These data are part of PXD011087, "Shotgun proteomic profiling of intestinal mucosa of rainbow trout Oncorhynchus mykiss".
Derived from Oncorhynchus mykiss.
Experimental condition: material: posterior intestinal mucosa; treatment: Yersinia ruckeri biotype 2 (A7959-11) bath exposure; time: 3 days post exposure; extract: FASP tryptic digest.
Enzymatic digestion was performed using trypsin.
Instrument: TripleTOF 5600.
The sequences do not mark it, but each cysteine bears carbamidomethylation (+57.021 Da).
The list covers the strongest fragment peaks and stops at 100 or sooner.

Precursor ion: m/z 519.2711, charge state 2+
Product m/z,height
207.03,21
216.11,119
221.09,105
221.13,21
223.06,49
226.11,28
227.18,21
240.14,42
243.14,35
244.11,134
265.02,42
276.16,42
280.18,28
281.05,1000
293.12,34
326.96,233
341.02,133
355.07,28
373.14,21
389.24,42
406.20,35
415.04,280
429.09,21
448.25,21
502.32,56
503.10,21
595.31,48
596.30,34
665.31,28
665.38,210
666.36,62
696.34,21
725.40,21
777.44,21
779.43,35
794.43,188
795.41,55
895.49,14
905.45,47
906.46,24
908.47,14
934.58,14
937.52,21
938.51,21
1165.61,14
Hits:
1. GWEYILEK | 0.99
Intensity explained: 24%; Source protein: Nicotinamide phosphoribosyltransferase (NAMPT, A0A8C7VVT6); Position in protein: 125-132; Species: Oncorhynchus mykiss; Precursor neutral mass: 1036.528 Da
Labelled peaks:
276.16 → y2
389.24 → y3
502.32 → y4
665.38 → y5
794.43 → y6
244.11 → b2
216.11 → a2
406.20 → internal-EYI